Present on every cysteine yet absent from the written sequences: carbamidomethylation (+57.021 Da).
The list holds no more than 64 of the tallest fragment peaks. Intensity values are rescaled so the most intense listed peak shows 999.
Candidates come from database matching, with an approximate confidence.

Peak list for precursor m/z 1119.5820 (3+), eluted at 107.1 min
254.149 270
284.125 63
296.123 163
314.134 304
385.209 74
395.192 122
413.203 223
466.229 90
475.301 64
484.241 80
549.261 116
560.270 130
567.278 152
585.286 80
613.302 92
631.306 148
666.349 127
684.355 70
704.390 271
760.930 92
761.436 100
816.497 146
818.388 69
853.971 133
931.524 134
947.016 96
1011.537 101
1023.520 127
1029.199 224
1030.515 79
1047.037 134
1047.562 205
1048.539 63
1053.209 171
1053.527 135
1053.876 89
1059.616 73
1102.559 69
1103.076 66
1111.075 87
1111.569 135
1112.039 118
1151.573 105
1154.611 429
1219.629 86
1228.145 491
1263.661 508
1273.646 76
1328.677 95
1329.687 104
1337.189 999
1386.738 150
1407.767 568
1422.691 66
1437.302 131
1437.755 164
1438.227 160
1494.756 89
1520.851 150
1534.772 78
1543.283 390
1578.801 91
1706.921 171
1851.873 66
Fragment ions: 254.15 = b3-H2O | 284.13 = internal APD | 296.12 = internal PDT-H2O | 314.13 = internal PDT | 413.20 = internal PDTV | 466.23 = b5-H2O | 475.30 = y4 | 484.24 = b5 | 560.27 = internal PDTVF | 567.28 = b6-H2O | 585.29 = b6 | 631.31 = internal PDTVFA | 666.35 = b7-H2O | 684.36 = b7 | 704.39 = y12^2 | 760.93 = y13^2 | 761.44 = y13^2+i | 816.50 = y7 | 853.97 = y14^2 | 931.52 = y8 | 947.02 = y16^2 | 1011.54 = y17^2 | 1029.20 = y27^3 | 1059.62 = y9 | 1102.56 = y19-NH3^2 | 1111.08 = y19^2 | 1111.57 = y19^2+i | 1154.61 = y20^2 | 1219.63 = y21-NH3^2 | 1228.15 = y21^2 | 1263.66 = y22^2 | 1328.68 = y23-NH3^2 | 1337.19 = y23^2 | 1386.74 = y24^2 | 1407.77 = y12 | 1494.76 = y26^2 | 1520.85 = y13 | 1534.77 = y27-NH3^2 | 1543.28 = y27^2 | 1578.80 = y28^2 | 1706.92 = y14
Plausible peptides:
1. VTAPDTVFAFSQAESVWLPNHKDVLETARK: almost certain, 99%
Modified residues: none | Error: +1.2 ppm | Protein's organism: Bacillus atrophaeus | Observed mass: 3355.724 Da

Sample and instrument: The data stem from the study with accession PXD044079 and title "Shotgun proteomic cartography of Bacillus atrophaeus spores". Biological source: Bacillus atrophaeus ATCC 9372. Sample details: strain: ATCC 9372; material: spores; extract: SDS-PAGE single band, trypsin digest. The proteins had been digested by trypsin. Instrument used: Q Exactive HF.